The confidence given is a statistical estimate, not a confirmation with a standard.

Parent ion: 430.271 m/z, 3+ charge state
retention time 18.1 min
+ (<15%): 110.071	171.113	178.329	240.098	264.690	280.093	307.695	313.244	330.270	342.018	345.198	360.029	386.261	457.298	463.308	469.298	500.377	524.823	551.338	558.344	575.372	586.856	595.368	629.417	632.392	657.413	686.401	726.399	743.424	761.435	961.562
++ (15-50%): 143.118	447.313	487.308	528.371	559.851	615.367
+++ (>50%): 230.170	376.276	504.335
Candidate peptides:
#1 VAK[TMT6plex]EQGAK[TMT6plex] (firm)
Modified residues: a TMT 6/10/11-plex tag on K3 and a TMT 6/10/11-plex tag on K8; Elemental formula: C51[13C]8H103N13[15N]2O16; Matched intensity: 80%; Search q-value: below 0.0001; Species: Homo sapiens; Observed mass: 1287.791 Da; Stretches of unproven order: none
Annotation: 143.118 a2; 171.113 b2; 230.170 whole tag; 264.690 b3++; 376.276 y1; 447.313 y2; 487.308 y3-NH3; 500.377 a3; 504.335 y3; 528.371 b3; 551.338 y6-NH3++; 558.344 AK[TMT6plex]E internal; 559.851 y6++; 586.856 y7-NH3++; 595.368 y7++; 615.367 y4-NH3; 629.417 a4; 632.392 y4; 657.413 b4; 686.401 AK[TMT6plex]EQ internal; 743.424 y5-H2O; 761.435 y5

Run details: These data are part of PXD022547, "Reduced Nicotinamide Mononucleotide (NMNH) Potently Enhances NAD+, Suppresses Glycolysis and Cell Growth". The sample comes from Homo sapiens. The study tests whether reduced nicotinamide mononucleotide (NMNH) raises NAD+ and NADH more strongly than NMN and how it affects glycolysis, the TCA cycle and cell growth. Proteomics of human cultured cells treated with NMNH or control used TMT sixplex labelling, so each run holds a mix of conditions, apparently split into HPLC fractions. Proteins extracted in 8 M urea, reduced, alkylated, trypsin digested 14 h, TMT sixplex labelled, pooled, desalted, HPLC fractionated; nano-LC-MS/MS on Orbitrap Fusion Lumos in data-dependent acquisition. Sample details: material: cultured cells. Cleaved with trypsin. Instrument: Orbitrap Fusion Lumos; fragmentation: HCD.